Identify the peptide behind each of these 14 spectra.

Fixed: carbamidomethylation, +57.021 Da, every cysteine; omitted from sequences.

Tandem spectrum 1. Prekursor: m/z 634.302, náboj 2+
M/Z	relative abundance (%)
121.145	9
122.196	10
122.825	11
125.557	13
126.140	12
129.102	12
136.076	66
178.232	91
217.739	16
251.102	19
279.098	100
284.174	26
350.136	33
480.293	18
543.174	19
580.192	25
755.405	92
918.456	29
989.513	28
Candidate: YDAYSSTPVHK, probability 0.99
Peak assignments:
- y2, 284.174
- y4, 480.293
- y7, 755.405
- y8, 918.456
- y9, 989.513
- b2, 279.098
- b3, 350.136
- y1-H2O, 129.102
- a2, 251.102
- immonium Y, 136.076

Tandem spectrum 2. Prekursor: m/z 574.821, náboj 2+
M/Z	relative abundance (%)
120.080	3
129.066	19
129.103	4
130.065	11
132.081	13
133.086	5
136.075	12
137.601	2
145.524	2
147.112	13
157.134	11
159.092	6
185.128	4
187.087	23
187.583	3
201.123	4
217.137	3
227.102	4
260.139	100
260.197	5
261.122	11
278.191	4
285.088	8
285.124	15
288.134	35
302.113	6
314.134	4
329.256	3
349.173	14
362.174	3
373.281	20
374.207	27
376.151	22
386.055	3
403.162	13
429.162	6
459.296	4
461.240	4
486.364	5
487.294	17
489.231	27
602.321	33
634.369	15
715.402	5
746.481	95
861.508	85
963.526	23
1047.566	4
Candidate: TWDPYIIIK, probability 0.99
Peak assignments:
- y1, 147.112
- y2, 260.197
- y3, 373.281
- y4, 486.364
- y6, 746.481
- y7, 861.508
- b2, 288.134
- b3, 403.162
- y1-H2O, 129.103
- a2, 260.139
- int(PY), 261.122
- int(WD), 302.113
- int(PYI), 374.207
- int(DPY), 376.151
- int(PYII), 487.294
- int(DPYI), 489.231
- immonium Y, 136.075
- immonium W, 159.092

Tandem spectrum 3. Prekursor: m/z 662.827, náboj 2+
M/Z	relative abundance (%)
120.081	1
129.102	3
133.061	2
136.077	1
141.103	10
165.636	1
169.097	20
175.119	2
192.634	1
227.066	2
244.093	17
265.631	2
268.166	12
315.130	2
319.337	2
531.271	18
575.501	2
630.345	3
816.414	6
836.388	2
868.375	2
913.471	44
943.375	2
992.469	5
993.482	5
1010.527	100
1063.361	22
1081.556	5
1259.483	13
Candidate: DQAPPWVPCVR, probability 0.99
Peak assignments:
- y1, 175.119
- y4, 531.271
- y5, 630.345
- y6, 816.414
- y7, 913.471
- y8, 1010.527
- y9, 1081.556
- b2, 244.093
- b3, 315.130
- b2-NH3, 227.066
- int(AP-CO), 141.103
- int(AP), 169.097

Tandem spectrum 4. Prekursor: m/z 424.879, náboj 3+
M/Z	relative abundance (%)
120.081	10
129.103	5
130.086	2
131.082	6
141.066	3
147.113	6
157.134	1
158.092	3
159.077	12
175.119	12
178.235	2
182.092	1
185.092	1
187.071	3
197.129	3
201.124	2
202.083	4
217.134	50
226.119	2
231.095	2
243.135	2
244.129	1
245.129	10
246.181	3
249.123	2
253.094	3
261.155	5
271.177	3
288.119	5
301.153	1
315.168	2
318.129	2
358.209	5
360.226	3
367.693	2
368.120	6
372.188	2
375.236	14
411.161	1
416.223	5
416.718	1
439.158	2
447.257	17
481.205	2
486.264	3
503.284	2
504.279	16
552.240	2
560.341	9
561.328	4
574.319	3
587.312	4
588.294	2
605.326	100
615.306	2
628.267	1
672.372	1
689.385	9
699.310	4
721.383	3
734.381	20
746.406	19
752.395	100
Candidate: ADDHIFALENK, probability 0.90
Peak assignments:
- y1, 147.113
- y2, 261.155
- y2^2+, 131.082
- y4, 503.284
- y5, 574.319
- y6, 721.383
- y8^2+, 486.264
- b2, 187.071
- b4, 439.158
- b5, 552.240
- b6, 699.310
- y1-H2O, 129.103
- y1-NH3, 130.086
- y2-NH3, 244.129
- y3-H2O, 372.188
- a2, 159.077
- a4, 411.161
- immonium F, 120.081

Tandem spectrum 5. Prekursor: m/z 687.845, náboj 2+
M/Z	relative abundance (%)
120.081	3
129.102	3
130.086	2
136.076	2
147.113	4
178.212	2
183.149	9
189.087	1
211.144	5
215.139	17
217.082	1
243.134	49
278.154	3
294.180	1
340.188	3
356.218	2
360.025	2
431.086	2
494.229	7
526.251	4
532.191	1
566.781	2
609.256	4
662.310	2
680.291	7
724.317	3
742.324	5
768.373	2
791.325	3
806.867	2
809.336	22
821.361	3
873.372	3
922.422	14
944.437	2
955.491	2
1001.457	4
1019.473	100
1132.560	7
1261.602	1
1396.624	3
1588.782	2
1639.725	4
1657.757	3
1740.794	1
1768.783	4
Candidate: IEIPIEADSEMK, probability 0.99
Peak assignments:
- y1, 147.113
- y2, 278.154
- y4, 494.229
- y5, 609.256
- y6, 680.291
- y7, 809.336
- y8, 922.422
- y9, 1019.473
- y10, 1132.560
- y10^2+, 566.781
- y11, 1261.602
- b2, 243.134
- b3, 356.218
- y1-H2O, 129.102
- y1-NH3, 130.086
- y7-H2O, 791.325
- y9-H2O, 1001.457
- a2, 215.139
- int(IP-CO), 183.149
- int(SE-CO), 189.087
- int(IP), 211.144
- int(SE), 217.082
- int(EIP), 340.188
- int(PIEAD), 526.251

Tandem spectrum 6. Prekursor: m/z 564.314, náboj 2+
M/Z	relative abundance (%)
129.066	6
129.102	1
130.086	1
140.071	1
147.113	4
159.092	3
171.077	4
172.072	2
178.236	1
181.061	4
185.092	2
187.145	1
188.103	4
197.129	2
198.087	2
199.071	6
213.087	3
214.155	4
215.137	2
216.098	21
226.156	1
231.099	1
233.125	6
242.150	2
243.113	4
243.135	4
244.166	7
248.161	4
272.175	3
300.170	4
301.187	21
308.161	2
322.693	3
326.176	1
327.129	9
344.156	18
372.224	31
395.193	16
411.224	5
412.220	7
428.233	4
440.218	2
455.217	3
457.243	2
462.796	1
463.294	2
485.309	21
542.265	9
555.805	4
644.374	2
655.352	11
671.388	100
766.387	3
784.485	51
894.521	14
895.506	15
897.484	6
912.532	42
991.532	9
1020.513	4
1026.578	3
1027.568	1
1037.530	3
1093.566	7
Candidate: TNQIWIAGPK, probability 0.99
Peak assignments:
- y1, 147.113
- y2, 244.166
- y3, 301.187
- y4, 372.224
- y5, 485.309
- y6, 671.388
- y8, 912.532
- y9, 1026.578
- b2, 216.098
- b3, 344.156
- b4, 457.243
- y1-H2O, 129.102
- y1-NH3, 130.086
- y2-H2O, 226.156
- y8-NH3, 895.506
- b2-H2O, 198.087
- b2-NH3, 199.071
- b3-NH3, 327.129
- b4-NH3, 440.218
- a2, 188.103
- precursor-NH3^2+, 555.805
- int(AG), 129.066
- int(QI-CO), 214.155
- int(QI), 242.150
- int(IW-CO), 272.175
- int(IW), 300.170
- int(QIW), 428.233
- immonium W, 159.092

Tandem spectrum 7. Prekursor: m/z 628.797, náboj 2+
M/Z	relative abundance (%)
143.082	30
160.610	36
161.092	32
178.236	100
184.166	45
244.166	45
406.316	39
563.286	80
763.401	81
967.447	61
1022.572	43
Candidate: TSTGM(+15.99)TVATM(+15.99)PK, probability 0.90
Peak assignments:
- y2, 244.166
- y5, 563.286
- y7, 763.401
- y9, 967.447
- a2, 161.092

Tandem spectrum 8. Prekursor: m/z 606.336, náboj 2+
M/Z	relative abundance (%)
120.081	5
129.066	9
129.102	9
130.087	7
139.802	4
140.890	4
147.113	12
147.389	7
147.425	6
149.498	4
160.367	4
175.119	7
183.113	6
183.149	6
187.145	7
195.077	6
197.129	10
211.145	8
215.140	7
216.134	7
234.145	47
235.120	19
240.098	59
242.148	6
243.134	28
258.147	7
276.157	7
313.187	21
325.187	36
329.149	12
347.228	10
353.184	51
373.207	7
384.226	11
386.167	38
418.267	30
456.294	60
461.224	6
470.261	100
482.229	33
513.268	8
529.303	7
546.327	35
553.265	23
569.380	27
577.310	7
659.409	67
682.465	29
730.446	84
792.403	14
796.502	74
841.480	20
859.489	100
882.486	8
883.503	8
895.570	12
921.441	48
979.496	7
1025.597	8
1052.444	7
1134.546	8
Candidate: (-17.03)-QQIEALQAISK, probability 0.99
Peak assignments:
- y1, 147.113
- y2, 234.145
- y3, 347.228
- y4, 418.267
- y5, 546.327
- y6, 659.409
- y7, 730.446
- y8, 859.489
- b2, 240.098
- b3, 353.184
- b4, 482.229
- b5, 553.265
- y1-H2O, 129.102
- y1-NH3, 130.087
- y2-H2O, 216.134
- y5-NH3, 529.303
- y8-H2O, 841.480
- a3, 325.187
- int(IE-CO), 215.140
- int(QI), 242.148
- int(IE), 243.134
- int(ALQ), 313.187
- int(ALQA), 384.226

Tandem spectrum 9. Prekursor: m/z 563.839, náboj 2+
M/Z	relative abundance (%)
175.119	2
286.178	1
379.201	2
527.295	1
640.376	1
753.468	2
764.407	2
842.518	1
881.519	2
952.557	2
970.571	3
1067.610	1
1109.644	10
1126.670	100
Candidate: RQLELLQAR, probability 0.90
Peak assignments:
- y1, 175.119
- y7, 842.518
- y8, 970.571
- b4, 527.295
- b5, 640.376
- b6, 753.468
- b7, 881.519
- b8, 952.557
- precursor, 1126.670

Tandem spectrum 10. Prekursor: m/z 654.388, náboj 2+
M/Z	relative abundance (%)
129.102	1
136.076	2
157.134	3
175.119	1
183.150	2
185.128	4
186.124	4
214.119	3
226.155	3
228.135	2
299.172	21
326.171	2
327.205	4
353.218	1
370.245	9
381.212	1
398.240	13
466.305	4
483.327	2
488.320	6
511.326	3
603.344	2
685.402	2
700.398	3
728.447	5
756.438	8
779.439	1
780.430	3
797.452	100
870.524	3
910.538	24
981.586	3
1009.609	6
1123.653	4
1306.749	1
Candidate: ALNVLPPDVLTR, probability 0.99
Peak assignments:
- y1, 175.119
- y4, 488.320
- y5, 603.344
- y6, 700.398
- y7, 797.452
- y8, 910.538
- y9, 1009.609
- y10, 1123.653
- b2, 185.128
- b3, 299.172
- b4, 398.240
- b5, 511.326
- y7-H2O, 779.439
- y7-NH3, 780.430
- b4-NH3, 381.212
- a2, 157.134
- a4, 370.245
- a5, 483.327
- int(NV-CO), 186.124
- int(NV), 214.119
- int(LN), 228.135
- int(LNV), 327.205

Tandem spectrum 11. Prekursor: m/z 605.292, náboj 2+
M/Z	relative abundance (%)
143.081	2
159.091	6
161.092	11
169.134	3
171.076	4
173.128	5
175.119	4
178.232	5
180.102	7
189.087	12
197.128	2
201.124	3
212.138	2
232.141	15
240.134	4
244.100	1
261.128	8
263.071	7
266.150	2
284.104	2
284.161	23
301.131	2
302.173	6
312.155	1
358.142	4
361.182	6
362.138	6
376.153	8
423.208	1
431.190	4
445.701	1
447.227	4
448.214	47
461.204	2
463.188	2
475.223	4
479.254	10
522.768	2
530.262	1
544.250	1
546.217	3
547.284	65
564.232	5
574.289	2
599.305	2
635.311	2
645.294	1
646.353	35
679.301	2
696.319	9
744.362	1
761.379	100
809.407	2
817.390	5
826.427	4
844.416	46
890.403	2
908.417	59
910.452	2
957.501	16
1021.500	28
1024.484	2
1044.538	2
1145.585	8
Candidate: TSLM(+15.99)DVVSEGR, probability 0.99
Peak assignments:
- y1, 175.119
- y2, 232.141
- y3, 361.182
- y4, 448.214
- y5, 547.284
- y6, 646.353
- y7, 761.379
- y8, 908.417
- y9, 1021.500
- b2, 189.087
- b3, 302.173
- b5, 564.232
- y5-NH3, 530.262
- y8-CH4SO, 844.416
- y8-H2O, 890.403
- y9-CH4SO, 957.501
- y10-CH4SO, 1044.538
- b2-H2O, 171.076
- b3-H2O, 284.161
- b6-CH4SO, 599.305
- b6-H2O, 645.294
- b7-H2O, 744.362
- a2, 161.092
- int(SL-CO), 173.128
- int(SL), 201.124
- int(LM(+15.99)), 261.128
- int(M(+15.99)D), 263.071
- int(M(+15.99)DV), 362.138
- int(LM(+15.99)D), 376.153
- int(M(+15.99)DVV), 461.204
- int(SLM(+15.99)D), 463.188
- int(LM(+15.99)DV), 475.223

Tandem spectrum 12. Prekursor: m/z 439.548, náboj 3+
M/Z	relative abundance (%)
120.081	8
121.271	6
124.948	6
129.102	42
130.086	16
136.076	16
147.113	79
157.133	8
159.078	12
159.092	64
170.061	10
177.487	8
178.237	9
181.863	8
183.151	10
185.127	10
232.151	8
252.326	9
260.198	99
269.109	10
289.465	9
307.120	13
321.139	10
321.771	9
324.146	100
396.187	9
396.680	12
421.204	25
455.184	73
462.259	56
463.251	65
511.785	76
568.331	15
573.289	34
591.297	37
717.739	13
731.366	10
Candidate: WHMLGTESDLK, probability 0.99
Peak assignments:
- y1, 147.113
- y2, 260.198
- y4, 462.259
- y5, 591.297
- b2, 324.146
- b3, 455.184
- y1-H2O, 129.102
- y1-NH3, 130.086
- y5-H2O, 573.289
- y7-H2O, 731.366
- int(GT), 159.078
- int(HM), 269.109
- immonium W, 159.092

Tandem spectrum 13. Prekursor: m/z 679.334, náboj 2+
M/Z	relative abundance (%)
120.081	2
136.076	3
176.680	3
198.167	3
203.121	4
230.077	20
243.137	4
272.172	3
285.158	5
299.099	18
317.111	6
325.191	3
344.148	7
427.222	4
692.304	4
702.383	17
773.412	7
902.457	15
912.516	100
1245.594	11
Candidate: DNSEPLGERVEL, probability 0.90
Peak assignments:
- y6, 702.383
- y8, 912.516
- b2, 230.077
- b3, 317.111
- y2-H2O, 243.137
- b3-H2O, 299.099

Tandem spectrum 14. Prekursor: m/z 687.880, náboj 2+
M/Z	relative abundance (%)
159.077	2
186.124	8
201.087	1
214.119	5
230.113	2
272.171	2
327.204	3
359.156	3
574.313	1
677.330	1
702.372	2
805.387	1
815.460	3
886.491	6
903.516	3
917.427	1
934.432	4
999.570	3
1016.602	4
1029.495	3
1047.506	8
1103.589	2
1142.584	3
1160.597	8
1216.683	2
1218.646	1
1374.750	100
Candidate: SAAEIALQYRPR, probability 0.90
Peak assignments:
- y2, 272.171
- y7, 903.516
- y8, 1016.602
- y10, 1216.683
- b2, 159.077
- b3, 230.113
- b4, 359.156
- b10, 1103.589
- y4-NH3, 574.313
- y5-NH3, 702.372
- y6-NH3, 815.460
- y7-NH3, 886.491
- y8-NH3, 999.570
- precursor, 1374.750

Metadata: Organisms in this study: Spodoptera frugiperda and Trichoplusia ni. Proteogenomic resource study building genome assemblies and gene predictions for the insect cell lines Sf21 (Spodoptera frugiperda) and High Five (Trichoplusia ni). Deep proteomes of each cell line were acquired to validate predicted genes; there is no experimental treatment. Peptides were generated by digestion with trypsin. The peak lists were processed by MaxQuant, which moves fragments of known charge to their 1+ m/z.